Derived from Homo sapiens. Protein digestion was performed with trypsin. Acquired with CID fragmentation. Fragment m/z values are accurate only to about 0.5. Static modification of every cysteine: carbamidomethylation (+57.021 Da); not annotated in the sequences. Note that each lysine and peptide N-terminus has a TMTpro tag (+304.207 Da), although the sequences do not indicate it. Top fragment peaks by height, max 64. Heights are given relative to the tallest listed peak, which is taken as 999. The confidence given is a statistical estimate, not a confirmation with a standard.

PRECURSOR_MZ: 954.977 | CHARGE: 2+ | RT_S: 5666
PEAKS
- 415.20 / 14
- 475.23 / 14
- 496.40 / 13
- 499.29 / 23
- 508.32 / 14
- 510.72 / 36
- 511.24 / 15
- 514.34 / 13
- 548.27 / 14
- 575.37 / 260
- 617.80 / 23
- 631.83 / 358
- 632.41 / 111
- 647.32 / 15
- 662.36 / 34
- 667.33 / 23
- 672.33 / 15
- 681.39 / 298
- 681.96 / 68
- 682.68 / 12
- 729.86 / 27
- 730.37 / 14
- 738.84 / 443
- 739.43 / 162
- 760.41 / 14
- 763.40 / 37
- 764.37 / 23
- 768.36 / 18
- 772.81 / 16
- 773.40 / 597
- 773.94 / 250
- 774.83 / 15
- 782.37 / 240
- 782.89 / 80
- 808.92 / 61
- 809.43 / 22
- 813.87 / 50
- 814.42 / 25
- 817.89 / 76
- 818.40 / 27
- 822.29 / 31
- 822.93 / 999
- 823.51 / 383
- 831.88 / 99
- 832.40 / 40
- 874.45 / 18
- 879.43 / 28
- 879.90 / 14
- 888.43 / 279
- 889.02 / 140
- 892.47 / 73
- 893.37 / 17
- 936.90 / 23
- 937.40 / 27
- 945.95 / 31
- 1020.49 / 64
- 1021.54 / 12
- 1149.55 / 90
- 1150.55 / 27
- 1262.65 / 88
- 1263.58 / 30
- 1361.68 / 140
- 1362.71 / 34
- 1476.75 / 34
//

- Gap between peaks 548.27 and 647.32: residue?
  Taking the difference yields 99.05, in agreement with valine (V), residue mass 99.07.

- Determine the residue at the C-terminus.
  Aspartate [D].

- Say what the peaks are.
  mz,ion
499.29,b2
510.72,b7++
548.27,y5
575.37,b8++
631.83,b9++
647.32,y6
662.36,b3
681.39,b10++
738.84,b11++
763.40,b4
764.37,b4 isotope
773.40,b12-H2O++
782.37,b12++
822.93,b13-H2O++
831.88,b13++
874.45,b5-H2O
888.43,b14++
892.47,b5
893.37,b5 isotope
945.95,p-H2O++
1020.49,b7
1021.54,b7 isotope
1149.55,b8
1150.55,b8 isotope
1262.65,b9
1263.58,b9 isotope
1361.68,b10
1362.71,b10 isotope
1476.75,b11

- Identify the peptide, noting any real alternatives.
  GHYTEGAELVDSVLD
Match probability: 99%
Runners-up: none found

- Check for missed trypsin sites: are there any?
  No site was missed.

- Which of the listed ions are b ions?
  b2, b3, b4, b5, b7, b8, b9, b10, b11, b12, b13 and b14.